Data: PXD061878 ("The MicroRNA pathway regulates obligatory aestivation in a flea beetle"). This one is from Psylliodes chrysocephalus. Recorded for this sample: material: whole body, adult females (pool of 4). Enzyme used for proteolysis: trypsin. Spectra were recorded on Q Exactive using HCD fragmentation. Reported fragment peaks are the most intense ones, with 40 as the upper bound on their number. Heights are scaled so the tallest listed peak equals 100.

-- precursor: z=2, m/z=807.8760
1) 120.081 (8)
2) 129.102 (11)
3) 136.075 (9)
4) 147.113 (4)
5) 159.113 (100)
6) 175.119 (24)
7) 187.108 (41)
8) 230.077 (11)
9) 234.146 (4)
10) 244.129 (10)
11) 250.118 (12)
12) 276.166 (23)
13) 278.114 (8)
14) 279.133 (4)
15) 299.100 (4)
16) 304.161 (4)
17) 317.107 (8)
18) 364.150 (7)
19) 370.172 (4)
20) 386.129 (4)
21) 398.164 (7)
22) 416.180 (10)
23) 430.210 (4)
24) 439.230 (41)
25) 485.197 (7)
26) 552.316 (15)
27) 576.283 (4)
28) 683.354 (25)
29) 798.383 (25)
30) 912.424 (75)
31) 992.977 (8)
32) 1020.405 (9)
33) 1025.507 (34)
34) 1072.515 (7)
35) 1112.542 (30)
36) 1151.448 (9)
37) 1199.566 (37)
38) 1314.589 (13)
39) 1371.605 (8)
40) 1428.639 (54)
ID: SVGGDSSINDMLYTR, 0.99
Theoretical neutral mass: 1613.7355 Da; Precursor error: +1.2 ppm; Share of listed intensity explained: 83%; Bonds covered: 13 of 14; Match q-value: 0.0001; Protein's organism: Psylliodes chrysocephalus; Residues whose order the peaks leave open: S1-V2
Marked peaks: a2 159.113, y7 912.424, y13 1428.639, y3 439.230, b2 187.108, y10 1199.566, y8 1025.507, y9 1112.542, y5 683.354, y6 798.383, y1 175.119, y2 276.166, y4 552.316, y11 1314.589, ND internal 230.077, b5 416.180, b3 244.129, Y immonium 136.075, GGDS internal 317.107, b6-H2O 485.197, b5-H2O 398.164